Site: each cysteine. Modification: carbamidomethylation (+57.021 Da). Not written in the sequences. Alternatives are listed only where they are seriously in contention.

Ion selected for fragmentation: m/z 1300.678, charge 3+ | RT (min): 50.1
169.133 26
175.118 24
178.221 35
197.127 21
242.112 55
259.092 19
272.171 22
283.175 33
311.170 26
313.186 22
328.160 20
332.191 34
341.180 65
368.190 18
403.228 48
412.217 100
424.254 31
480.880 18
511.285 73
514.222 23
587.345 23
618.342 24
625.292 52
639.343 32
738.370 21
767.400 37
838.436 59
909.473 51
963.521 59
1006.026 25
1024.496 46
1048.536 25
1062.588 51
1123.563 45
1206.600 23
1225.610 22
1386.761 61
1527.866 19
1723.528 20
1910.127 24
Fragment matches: {"169.13": "internal PV-CO", "197.13": "internal PV", "242.11": "b3", "311.17": "internal NPV", "313.19": "a4", "328.16": "internal QQA", "332.19": "y3", "341.18": "b4", "368.19": "internal PGGVG", "403.23": "y4", "412.22": "b5", "424.25": "internal NPVL", "511.29": "b6", "587.35": "y6", "639.34": "b7", "767.40": "b8", "838.44": "b9", "909.47": "b10", "963.52": "y10", "1006.03": "y21^2+", "1024.50": "b11", "1062.59": "y11", "1123.56": "b12", "1206.60": "b13-H2O", "1386.76": "y14"}
Proposed sequence: (+26.02)-SAGVAVQQAADVTLENPVLPGGVGQEPQVVGTAFALAANK [40%]
Neutral mass: 3899.012 Da

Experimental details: Derived from Flavobacterium johnsoniae UW101. Experimental condition: strain: UW101; material: soluble fraction; extract: SDS-PAGE gel bands, trypsin digest. The proteins underwent trypsin digestion. Acquisition was done on Orbitrap Fusion Lumos.